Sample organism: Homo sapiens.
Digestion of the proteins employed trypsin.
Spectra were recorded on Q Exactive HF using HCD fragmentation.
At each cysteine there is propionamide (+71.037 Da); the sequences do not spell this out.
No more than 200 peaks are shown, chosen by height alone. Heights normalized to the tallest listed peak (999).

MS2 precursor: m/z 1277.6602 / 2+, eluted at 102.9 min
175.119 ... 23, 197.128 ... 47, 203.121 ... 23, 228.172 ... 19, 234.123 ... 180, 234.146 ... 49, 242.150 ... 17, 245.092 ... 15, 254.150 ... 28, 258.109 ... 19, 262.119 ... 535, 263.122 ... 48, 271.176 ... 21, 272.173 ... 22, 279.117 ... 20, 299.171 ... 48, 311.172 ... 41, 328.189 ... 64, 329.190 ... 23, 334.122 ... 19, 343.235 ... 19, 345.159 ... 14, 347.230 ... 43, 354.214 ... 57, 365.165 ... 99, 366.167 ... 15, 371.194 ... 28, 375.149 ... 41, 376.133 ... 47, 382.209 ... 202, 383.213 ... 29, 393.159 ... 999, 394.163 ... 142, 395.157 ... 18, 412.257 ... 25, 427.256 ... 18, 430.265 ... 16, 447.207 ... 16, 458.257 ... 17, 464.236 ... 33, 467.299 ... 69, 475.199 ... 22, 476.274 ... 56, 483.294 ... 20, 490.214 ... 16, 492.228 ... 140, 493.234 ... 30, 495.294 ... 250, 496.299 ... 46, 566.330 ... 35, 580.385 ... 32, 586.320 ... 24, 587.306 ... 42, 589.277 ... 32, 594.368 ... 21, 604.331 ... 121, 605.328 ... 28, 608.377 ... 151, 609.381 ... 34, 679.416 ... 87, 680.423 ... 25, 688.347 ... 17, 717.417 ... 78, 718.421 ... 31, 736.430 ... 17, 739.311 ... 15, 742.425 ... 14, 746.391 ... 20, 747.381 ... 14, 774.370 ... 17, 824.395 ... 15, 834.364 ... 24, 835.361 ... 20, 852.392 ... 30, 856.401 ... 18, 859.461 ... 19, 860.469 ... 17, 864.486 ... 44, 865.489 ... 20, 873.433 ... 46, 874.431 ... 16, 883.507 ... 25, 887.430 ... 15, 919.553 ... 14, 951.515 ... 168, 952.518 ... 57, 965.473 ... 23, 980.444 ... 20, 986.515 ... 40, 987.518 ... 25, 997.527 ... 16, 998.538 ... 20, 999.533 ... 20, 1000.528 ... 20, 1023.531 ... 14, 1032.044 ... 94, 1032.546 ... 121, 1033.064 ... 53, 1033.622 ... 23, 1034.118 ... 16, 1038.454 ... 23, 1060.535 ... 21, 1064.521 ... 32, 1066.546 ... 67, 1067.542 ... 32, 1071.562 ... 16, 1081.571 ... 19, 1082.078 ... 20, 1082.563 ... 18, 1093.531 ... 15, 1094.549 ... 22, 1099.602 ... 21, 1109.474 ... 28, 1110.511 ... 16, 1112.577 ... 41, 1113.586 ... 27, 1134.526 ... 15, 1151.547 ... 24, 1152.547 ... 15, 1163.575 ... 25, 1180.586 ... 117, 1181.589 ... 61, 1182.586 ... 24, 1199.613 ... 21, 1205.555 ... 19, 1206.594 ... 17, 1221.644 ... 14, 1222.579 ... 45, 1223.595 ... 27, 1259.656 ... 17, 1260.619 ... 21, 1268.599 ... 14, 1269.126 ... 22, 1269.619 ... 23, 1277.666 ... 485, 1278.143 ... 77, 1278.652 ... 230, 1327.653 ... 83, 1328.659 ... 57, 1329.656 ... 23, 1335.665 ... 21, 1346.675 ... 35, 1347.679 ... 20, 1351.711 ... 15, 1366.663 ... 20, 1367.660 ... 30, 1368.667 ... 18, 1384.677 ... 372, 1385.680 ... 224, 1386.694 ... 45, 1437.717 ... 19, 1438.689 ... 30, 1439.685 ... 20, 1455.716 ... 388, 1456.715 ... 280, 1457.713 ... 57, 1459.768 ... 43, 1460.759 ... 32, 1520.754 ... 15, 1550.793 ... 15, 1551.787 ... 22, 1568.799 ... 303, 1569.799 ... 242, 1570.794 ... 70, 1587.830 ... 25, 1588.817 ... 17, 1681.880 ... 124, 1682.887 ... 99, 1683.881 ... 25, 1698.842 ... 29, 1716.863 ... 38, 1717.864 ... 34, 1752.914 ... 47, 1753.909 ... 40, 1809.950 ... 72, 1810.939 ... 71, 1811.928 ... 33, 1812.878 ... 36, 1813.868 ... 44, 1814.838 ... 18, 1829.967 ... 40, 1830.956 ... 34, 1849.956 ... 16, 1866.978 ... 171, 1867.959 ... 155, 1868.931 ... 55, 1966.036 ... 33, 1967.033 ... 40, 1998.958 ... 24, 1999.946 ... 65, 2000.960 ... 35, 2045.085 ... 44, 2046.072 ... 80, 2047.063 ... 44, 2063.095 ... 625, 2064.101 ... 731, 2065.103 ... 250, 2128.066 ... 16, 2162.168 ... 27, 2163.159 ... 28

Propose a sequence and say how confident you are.
NFMVPVGGAIIAGFNDSFIQEISK (confidence 99%)

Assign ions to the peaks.
  393.159 b3+
  2064.101 y20+ M+1
  2063.095 y20+
  262.119 b2+
  1277.666 precursor++
  1455.716 y13+
  1384.677 y12+
  1568.799 y14+
  1456.715 y13+ M+1
  2065.103 y20+ M+2
  495.294 internal PVGGAI
  1569.799 y14+ M+1
  1385.680 y12+ M+1
  382.209 internal PVGGA
  234.123 a2+
  1866.978 y18+
  951.515 y8+
  394.163 b3+ M+1
  492.228 b4+
  1681.880 y15+
  604.331 y5+
  1032.546 y20++ M+1
  1180.586 y10+
  365.165 a3+
  1682.887 y15+ M+1
  1032.044 y20++
  1327.653 y11+
  2046.072 y20-NH3+
  717.417 y6+
  1809.950 y17+
  1810.939 y17+ M+1
  1570.794 y14+ M+2
  1066.546 y9+
  1181.589 y10+ M+1
  952.518 y8+ M+1
  1457.713 y13+ M+2
  1328.659 y11+ M+1
  476.274 y4+
  234.146 y2+
  299.171 internal GGAI
  263.122 b2+ M+1
  197.128 internal VP
  1752.914 y16+
  376.133 b3-NH3+
  496.299 internal PVGGAI M+1
  873.433 b9+
  1386.694 y12+ M+2
  864.486 y7+
  2047.063 y20-NH3+ M+1
  2045.085 y20-H2O+
  347.230 y3+
  587.306 y5-NH3+
  311.172 internal PVGG
  375.149 b3-H2O+
  1967.033 y19+ M+1
  986.515 b10+
  1753.909 y16+ M+1
  1966.036 y19+
  464.236 a4+
  1811.928 y17+ M+2
  589.277 b5+
  1067.542 y9+ M+1
  718.421 y6+ M+1
  1438.689 y13-NH3+
  1367.660 y12-NH3+
  493.234 b4+ M+1
  383.213 internal PVGGA M+1
  254.150 internal PVG
  2163.159 y21+ M+1
  371.194 internal IQE
  2162.168 y21+
  1683.881 y15+ M+2
  1163.575 y10-NH3+
  987.518 b10+ M+1
  586.320 y5-H2O+
  1182.586 y10+ M+2
  1329.656 y11+ M+2
  1551.787 y14-NH3+
  475.199 b4-NH3+
  1099.602 b11+
  1082.078 y21++ M+1
  279.117 internal FM
  865.489 y7+ M+1
  1366.663 y12-H2O+
  1439.685 y13-NH3+ M+1
  258.109 internal QE
  1081.571 y21++
  1437.717 y13-H2O+
  1368.667 y12-NH3+ M+1
  856.401 b9-NH3+
  458.257 y4-H2O+
  242.150 internal IQ
  688.347 b6+
  874.431 b9+ M+1
  1849.956 y18-NH3+
  245.092 b2-NH3+
  366.167 a3+ M+1
  1550.793 y14-H2O+
  1023.531 y20-NH3++